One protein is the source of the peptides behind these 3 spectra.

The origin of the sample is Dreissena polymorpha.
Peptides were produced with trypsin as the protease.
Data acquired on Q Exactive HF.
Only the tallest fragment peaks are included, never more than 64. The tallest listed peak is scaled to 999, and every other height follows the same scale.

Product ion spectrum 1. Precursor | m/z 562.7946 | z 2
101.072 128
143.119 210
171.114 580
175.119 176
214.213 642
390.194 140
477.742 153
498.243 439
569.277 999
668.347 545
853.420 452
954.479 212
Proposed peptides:
1. VATGQVAGHER	very high, 99%
Peak annotations: imm(Q) 101.072 | a_2 143.119 | b_2 171.114 | y_1 175.119 | y_7-NH3++ 390.194 | y_9++ 477.742 | y_4 498.243 | y_5 569.277 | y_6 668.347 | y_8 853.420 | y_9 954.479

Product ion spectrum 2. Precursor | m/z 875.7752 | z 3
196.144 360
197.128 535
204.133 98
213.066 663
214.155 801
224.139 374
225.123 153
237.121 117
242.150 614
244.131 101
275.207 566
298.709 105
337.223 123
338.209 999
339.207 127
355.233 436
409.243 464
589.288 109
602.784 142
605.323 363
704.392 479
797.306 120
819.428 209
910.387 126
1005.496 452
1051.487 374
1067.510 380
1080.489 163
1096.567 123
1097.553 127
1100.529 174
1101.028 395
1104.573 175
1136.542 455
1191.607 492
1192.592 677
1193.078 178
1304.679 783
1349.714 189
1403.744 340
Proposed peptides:
1. QLLAVDESNDHVLSVWDVSQDKK	very high, 99%
Peak annotations: a_2 214.155 | b_2-H2O 224.139 | b_2-NH3 225.123 | b_2 242.150 | int DK 244.131 | y_2 275.207 | b_3-H2O 337.223 | b_3-NH3 338.209 | b_3 355.233 | b_4-NH3 409.243 | b_11-H2O++ 602.784 | y_5 605.323 | y_6 704.392 | y_7 819.428 | y_8 1005.496 | b_10-H2O 1067.510 | y_19++ 1100.529 | y_19++ isotope 1101.028 | y_9 1104.573 | y_10 1191.607 | y_21++ 1192.592 | y_11 1304.679 | y_12 1403.744

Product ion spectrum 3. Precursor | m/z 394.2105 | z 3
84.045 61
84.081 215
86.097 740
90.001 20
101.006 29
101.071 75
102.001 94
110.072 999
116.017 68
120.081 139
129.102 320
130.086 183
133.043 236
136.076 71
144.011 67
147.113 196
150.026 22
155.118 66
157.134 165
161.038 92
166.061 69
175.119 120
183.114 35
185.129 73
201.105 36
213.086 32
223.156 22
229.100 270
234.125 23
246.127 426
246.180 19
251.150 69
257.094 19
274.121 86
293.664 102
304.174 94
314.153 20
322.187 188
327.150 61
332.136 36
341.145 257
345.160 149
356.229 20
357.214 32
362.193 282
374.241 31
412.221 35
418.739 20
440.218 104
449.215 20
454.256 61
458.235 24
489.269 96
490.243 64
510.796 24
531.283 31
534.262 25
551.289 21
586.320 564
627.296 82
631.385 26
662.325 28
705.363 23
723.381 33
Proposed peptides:
1. C[Carbamidomethyl]LAIHPDQVK	very high, 99%
Peak annotations: imm(Q-NH3) 84.045 | imm(K-NH3) 84.081 | imm(L/I) 86.097 | imm(Q) 101.071 | imm(H) 110.072 | y_1-H2O 129.102 | y_1-NH3 130.086 | a_1 133.043 | y_1 147.113 | int LA-CO 157.134 | int LA 185.129 | int PD 213.086 | int IH-CO 223.156 | a_2 246.127 | y_2 246.180 | int IH 251.150 | b_2 274.121 | y_5++ 293.664 | int AIH 322.187 | b_3-H2O 327.150 | int PDQ 341.145 | b_3 345.160 | y_3-H2O 356.229 | y_3-NH3 357.214 | y_6++ 362.193 | y_3 374.241 | y_7++ 418.739 | int PDQV 440.218 | y_8++ 454.256 | y_4 489.269 | y_9++ 510.796 | y_5 586.320 | y_6-H2O 705.363 | y_6 723.381

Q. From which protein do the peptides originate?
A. Echinoderm microtubule-associated protein-like 2 (DPMN_101980, A0A9D4LKE9).

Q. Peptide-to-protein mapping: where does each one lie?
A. CLAIHPDQVK (284-293), VATGQVAGHER (294-304), QLLAVDESNDHVLSVWDVSQDKK (346-368).

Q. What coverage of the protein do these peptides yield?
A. Residues covered: 44; residues in the protein: 825; coverage: 5%.